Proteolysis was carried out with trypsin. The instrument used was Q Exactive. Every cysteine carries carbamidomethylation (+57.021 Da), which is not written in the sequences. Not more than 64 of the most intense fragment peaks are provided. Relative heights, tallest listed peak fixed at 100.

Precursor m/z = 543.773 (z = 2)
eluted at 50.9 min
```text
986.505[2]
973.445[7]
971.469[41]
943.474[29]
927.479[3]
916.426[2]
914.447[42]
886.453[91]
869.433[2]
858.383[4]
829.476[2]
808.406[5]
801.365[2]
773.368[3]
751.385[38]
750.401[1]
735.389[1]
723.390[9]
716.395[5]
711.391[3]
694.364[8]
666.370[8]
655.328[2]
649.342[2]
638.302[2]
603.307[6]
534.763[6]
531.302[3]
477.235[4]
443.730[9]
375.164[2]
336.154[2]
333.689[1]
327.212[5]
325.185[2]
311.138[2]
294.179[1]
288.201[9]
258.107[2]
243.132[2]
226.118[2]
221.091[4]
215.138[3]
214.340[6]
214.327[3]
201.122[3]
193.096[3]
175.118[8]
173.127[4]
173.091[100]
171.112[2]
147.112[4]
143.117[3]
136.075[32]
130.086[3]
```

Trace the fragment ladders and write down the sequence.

The precursor is at m/z 543.773, its charge is 2+, and its neutral mass is 1085.531 Da.

Here is the y series, read from the C-terminus and starting from water plus a proton (19.018):
y2 173.091: +154.073 = possibly G + P
y3 336.154: +163.063 = Y
y(n) 916.426: +580.272 = a gap (residues unknown)
y(n) 973.445: +57.019 = G
Difference between MH+ and the last y ion: 113.09 = L/I

b ions, from the N-terminus, starting at a proton (1.007):
b2 171.112: +170.105 = possibly A + V, or G + L/I
b3 327.212: +156.100 = R
b5 531.302: +204.090 = possibly F + G
b6 694.364: +163.062 = Y
b7 751.385: +57.021 = G
b8 914.447: +163.062 = Y
b9 971.469: +57.022 = G
Taking water and the last b ion from MH+ leaves 97.06 = P

From these steps alone: LGR<204.090>YGYGP. Mass does not tell L from I, so L stands for either.

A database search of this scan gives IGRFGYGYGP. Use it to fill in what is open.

FG weighs 204.090, for the gap of 204.090.
Total: 1085.529 Da calculated, 1085.531 Da from the precursor.

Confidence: 0.99
Peak assignments: 173.091 y2, 336.154 y3, 916.426 y8, 973.445 y9, 171.112 b2, 327.212 b3, 531.302 b5, 694.364 b6, 751.385 b7, 914.447 b8, 971.469 b9, 375.164 y4-H2O, 477.235 b9-H2O(2+), 143.117 a2, 666.370 a6, 723.390 a7, 886.453 a8, 943.474 a9, 534.763 prec-H2O(2+), 193.096 int(GY-CO), 221.091 int(GY), 136.075 immonium Y